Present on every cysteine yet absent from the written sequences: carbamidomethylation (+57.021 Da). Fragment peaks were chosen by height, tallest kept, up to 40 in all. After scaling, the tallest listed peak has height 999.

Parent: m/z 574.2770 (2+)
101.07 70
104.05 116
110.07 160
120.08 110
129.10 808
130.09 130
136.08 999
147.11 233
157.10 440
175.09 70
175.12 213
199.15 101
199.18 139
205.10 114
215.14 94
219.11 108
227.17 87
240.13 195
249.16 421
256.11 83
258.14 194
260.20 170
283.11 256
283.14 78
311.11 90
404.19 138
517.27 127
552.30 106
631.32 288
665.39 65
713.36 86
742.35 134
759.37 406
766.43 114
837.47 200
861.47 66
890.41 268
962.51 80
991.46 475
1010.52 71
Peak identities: y1 = 175.12, y3 = 404.19, y4 = 517.27, y5 = 631.32, y6 = 759.37, y7 = 890.41, y8 = 991.46, b1 = 157.10, b2 = 258.14, y6-NH3 = 742.35, b2-H2O = 240.13, a1 = 129.10, imm(Q) = 101.07, imm(M) = 104.05
Top hit: [+43.0058]-LTMQNLNDR
How sure: 0.50
Close rivals: [+43.0058]-ITMQNLNDR [0.50]
The sequence fits with Ile and with Leu.
Measured neutral mass: 1146.539 Da

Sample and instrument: The sample was sourced from Homo sapiens. Recorded for this sample: material: saliva; clinical group: healthy; fraction: 7. Digestion of the proteins employed trypsin. Spectra were acquired by HCD fragmentation.